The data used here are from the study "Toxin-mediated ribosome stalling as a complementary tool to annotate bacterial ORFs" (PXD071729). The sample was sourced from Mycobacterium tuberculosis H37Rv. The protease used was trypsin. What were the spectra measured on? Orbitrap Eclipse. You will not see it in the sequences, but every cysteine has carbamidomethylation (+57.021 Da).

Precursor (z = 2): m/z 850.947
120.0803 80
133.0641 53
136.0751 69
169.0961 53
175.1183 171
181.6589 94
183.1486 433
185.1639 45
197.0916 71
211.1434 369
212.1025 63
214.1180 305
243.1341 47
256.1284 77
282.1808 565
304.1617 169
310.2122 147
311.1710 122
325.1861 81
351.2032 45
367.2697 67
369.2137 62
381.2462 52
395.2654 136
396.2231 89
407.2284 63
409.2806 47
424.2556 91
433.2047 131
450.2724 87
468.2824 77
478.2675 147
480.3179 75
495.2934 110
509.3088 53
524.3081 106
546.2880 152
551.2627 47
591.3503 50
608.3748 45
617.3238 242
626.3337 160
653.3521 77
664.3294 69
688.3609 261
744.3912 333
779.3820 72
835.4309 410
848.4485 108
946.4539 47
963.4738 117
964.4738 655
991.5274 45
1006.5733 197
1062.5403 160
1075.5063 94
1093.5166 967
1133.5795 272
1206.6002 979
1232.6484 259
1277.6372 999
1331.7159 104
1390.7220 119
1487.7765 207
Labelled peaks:
y1: 175.1183
y2: 304.1617
y3: 433.2047
y4: 546.2880
y5: 617.3238
y6: 688.3609
y7: 835.4309
y8: 964.4738
y9: 1093.5166
y10: 1206.6002
y11: 1277.6372
y12: 1390.7220
y13: 1487.7765
y13^2+: 744.3912
b2: 214.1180
b3: 311.1710
b4: 424.2556
b5: 495.2934
b6: 608.3748
y8-H2O: 946.4539
y9-H2O: 1075.5063
b2-NH3: 197.0916
b4-NH3: 407.2284
b5-NH3: 478.2675
b6-NH3: 591.3503
b8-H2O: 848.4485
internal PL-CO: 183.1486
internal PL: 211.1434
internal NP: 212.1025
internal LE: 243.1341
internal PLA: 282.1808
internal NPL: 325.1861
internal PLAL: 395.2654
internal NPLA: 396.2231
internal PLALE: 524.3081
internal PLALEE: 653.3521
immonium F: 120.0803
Putative peptide: VNPLALEEFAALEER
Match confidence: near certain
Backbone bonds with an ion: 13 of 14 | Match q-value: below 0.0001 | Order not shown by the fragments: V1-N2